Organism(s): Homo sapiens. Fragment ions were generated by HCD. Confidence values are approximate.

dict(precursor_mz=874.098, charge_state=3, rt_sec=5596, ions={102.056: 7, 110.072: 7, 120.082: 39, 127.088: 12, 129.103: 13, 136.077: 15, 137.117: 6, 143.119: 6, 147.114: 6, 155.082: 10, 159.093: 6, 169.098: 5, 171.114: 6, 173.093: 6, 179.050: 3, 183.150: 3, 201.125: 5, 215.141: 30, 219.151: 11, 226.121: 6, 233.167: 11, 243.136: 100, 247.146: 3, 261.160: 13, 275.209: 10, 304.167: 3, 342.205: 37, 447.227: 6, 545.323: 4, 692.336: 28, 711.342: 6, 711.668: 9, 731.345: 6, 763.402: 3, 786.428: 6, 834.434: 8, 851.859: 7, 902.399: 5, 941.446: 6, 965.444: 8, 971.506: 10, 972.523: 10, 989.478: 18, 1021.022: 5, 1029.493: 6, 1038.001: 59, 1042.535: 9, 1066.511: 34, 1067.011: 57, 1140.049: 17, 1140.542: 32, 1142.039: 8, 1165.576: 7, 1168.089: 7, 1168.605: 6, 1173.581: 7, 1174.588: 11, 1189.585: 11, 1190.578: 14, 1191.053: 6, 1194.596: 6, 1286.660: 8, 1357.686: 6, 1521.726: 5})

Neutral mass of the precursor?
From (m/z − 1.00728) × 3 we get 2619.272 Da.

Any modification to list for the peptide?
Reportable modification: yes; carbamidomethylation on C8.

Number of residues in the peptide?
23 residues long.

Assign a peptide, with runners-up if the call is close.
IEVFGPPC(cam)EAYALMAHAMEEVKK - confident, 99%

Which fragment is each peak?
b2: 243.136
y18(2+): 1038.001
y19(2+) iso1: 1067.011
imm. F: 120.082
b3: 342.205
y19(2+): 1066.511
y20(2+) iso1: 1140.542
a2: 215.141
y17(2+): 989.478
y20(2+): 1140.049
imm. Y: 136.077
y1-H2O: 129.103
internal GP-CO: 127.088
y21(2+): 1189.585
internal VF-CO: 219.151
y2: 275.209
y8: 971.506
internal GP: 155.082
y9: 1042.535
y11: 1286.660
y7: 834.434
imm. H: 110.072
y10: 1173.581
imm. E: 102.056
y1: 147.114
y18-NH3(2+): 1029.493
y12: 1357.686
internal VFG: 304.167
internal VF: 247.146
y6: 763.402